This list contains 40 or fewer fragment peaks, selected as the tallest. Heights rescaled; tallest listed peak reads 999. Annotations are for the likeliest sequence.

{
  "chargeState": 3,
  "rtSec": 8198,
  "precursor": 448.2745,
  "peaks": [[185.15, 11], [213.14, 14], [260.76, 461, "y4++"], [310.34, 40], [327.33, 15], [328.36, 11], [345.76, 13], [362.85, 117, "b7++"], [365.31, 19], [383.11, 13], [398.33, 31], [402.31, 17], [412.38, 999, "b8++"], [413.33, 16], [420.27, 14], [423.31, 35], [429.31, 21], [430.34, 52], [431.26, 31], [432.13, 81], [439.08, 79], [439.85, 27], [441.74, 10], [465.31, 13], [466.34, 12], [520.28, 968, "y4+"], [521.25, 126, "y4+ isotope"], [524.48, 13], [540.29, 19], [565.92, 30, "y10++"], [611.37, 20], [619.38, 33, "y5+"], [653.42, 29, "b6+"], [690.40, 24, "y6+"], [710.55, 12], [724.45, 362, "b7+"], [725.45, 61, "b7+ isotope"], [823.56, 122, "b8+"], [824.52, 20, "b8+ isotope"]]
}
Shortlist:
1. VIDLVLAVPFTR, probability 0.99
Chemical formula: C64H107N15O16; Theoretical neutral mass: 1341.8020 Da; Mass error: -0.3 ppm; Explained intensity: 84%; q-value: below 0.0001; Measured neutral mass: 1341.802 Da; Stretches of unproven order: V1-I2, D3-L6, P9-R12

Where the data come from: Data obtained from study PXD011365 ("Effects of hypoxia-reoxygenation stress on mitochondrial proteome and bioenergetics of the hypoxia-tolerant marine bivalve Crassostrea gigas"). Biological source: Magallana gigas. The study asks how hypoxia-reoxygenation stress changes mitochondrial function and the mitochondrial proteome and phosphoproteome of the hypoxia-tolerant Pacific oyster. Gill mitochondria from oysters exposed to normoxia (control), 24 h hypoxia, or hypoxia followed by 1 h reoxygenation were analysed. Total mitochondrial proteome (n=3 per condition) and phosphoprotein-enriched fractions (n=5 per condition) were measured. Experimental condition: material: gill mitochondria; extract: phosphoprotein-enriched mitochondrial proteins. Digestion of the proteins employed trypsin. Ion dissociation was performed by CID. The fragment scans are low resolution (about ±0.5 m/z).